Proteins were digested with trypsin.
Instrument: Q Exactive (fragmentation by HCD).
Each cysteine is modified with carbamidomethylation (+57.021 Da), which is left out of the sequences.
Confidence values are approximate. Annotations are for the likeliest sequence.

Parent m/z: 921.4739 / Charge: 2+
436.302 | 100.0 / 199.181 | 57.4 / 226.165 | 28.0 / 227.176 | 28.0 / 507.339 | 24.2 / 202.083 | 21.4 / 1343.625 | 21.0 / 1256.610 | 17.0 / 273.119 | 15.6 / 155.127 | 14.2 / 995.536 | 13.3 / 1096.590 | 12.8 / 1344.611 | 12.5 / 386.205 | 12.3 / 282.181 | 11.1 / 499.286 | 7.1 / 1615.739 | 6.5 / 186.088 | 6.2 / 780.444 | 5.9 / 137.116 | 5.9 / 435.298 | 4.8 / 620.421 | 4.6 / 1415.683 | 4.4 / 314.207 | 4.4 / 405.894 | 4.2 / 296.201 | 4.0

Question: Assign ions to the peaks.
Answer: 155.13 y1 +K[Label:13C(6)15N(2)]; 226.17 y2 +A; 436.30 y4 +PL; 507.34 y5 +A; 620.42 y6 +L; 780.44 y7 +C; 995.54 y9 +TN; 1096.59 y10 +T; 1256.61 y11 +C; 1615.74 y15; 227.18 b2 +II; 314.21 b3 +S; 499.29 b5 +NA; 137.12 y1-H2O; 296.20 b3-H2O; 199.18 a2; 186.09 int(NA); 202.08 int(SN); 273.12 int(SNA); 282.18 int(LAP); 386.21 int(ISNA)

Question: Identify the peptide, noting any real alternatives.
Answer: IISNASCTTNCLAPLAK[Label:13C(6)15N(2)] (confidence 99%)

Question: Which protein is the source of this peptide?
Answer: Glyceraldehyde-3-phosphate dehydrogenase (GAPDH, P04406, Homo sapiens), residues 146 to 162.

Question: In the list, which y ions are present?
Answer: y1, y2, y4, y5, y6, y7, y9, y10, y11 and y15.